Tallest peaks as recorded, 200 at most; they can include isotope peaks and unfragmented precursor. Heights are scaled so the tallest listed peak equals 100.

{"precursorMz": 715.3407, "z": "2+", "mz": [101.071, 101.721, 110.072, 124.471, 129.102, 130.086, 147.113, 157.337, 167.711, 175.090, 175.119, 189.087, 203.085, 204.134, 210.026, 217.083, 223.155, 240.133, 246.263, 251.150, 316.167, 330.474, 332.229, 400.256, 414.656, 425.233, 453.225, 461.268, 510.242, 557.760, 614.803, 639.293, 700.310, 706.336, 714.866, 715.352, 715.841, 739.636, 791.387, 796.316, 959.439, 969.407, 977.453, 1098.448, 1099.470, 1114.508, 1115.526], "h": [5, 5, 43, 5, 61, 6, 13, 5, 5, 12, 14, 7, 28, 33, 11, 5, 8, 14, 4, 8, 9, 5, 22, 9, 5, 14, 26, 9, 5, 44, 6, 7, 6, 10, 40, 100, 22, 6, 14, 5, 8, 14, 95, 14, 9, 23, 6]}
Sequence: MALHGEGSGEEKGK
Confidence: 99%
Other candidates: none found
Molecular formula: C58H96N18O22S | Cleavages seen: 9 of 13 | Measured neutral mass: 1428.667 Da | Specificity: one end was not made by the enzyme | Residues whose order the peaks leave open: M1-A2, G7-E10
Peak assignments: 147.113 [y1] | 204.134 [y2] | 332.229 [y3] | 461.268 [y4] | 791.387 [y8] | 977.453 [y10] | 1114.508 [y11] | 557.760 [y11²⁺] | 203.085 [b2] | 316.167 [b3] | 453.225 [b4] | 510.242 [b5] | 639.293 [b6] | 969.407 [b10] | 1098.448 [b11] | 129.102 [y1-H2O] | 130.086 [y1-NH3] | 959.439 [y10-H2O] | 175.090 [a2] | 425.233 [a4] | 706.336 [precursor-H2O²⁺] | 223.155 [int(LH-CO)] | 251.150 [int(LH)] | 110.072 [H immonium]

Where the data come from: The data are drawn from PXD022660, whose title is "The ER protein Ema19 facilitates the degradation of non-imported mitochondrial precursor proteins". Organisms in this study: Chlamydomonas reinhardtii and Saccharomyces cerevisiae. Sample details: material: cell lysate; medium: full medium with 2% glucose; extract: GFP-Trap co-immunoprecipitation, on-bead tryptic digest. Enzyme used for proteolysis: trypsin. These spectra were measured on Q Exactive HF. Peaks come from MaxQuant's processed lists, in which most multiply charged fragments are given as 1+.